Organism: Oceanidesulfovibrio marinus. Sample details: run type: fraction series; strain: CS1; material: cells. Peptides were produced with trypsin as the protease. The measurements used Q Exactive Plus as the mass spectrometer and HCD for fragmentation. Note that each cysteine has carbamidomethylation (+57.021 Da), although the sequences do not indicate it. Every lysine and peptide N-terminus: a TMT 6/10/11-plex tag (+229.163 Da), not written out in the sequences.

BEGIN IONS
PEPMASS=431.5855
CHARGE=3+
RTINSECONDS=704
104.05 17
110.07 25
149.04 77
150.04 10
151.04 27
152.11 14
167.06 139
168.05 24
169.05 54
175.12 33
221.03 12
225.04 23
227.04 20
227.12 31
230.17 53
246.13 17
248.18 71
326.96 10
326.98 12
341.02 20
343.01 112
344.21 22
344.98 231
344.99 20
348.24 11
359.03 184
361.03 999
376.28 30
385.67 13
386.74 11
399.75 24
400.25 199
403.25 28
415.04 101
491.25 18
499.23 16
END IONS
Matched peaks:
* 104.05 = imm. M
* 230.17 = intact tag
* 344.21 = b1
* 376.28 = y1
* 491.25 = b2
Best hit: NM[Oxidation]VQAQK, 0.90
PTMs: oxidation on M2 | Molecular formula: C49[13C]8H99N13[15N]2O16S | Mass error: +1.8 ppm | Cleavages seen: 3 of 6 | Source protein: Adenylate kinase (adk, A0A6P1ZIH6) | Protein positions: 88-94 | Measured neutral mass: 1291.735 Da